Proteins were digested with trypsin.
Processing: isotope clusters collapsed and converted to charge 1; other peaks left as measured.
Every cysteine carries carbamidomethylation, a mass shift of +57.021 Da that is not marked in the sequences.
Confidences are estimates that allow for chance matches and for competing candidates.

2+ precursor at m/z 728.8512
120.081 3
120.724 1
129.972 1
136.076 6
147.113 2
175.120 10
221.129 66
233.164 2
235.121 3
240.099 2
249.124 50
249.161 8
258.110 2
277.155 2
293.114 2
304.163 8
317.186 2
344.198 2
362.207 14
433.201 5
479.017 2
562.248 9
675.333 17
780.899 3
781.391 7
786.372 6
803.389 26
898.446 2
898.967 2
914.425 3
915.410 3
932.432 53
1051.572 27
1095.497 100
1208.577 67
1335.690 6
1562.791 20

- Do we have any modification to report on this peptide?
  No, there is none to report.

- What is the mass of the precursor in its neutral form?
  It is 1455.688 Da, since (m/z − 1.00728) × 2 gives that value.

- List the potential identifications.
  TFLYEQLEEER
Match probability: 0.99

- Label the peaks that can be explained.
  y8 (1095.497) | y9 (1208.577) | a2 (221.129) | y7 (932.432) | b2 (249.124) | y6 (803.389) | y5 (675.333) | b3 (362.207) | y1 (175.120) | y4 (562.248) | y2 (304.163) | int. LY-CO (249.161) | y6-NH3 (786.372) | imm(Y) (136.076) | y3 (433.201) | y7-H2O (914.425) | imm(F) (120.081) | y7-NH3 (915.410) | int. LY (277.155) | int. YE (293.114) | b3-H2O (344.198) | int. EQ-H2O (240.099) | int. EQ (258.110)

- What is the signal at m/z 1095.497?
  m/z 1095.497 = y8; the last 8 residues (YEQLEEER), charge 1+.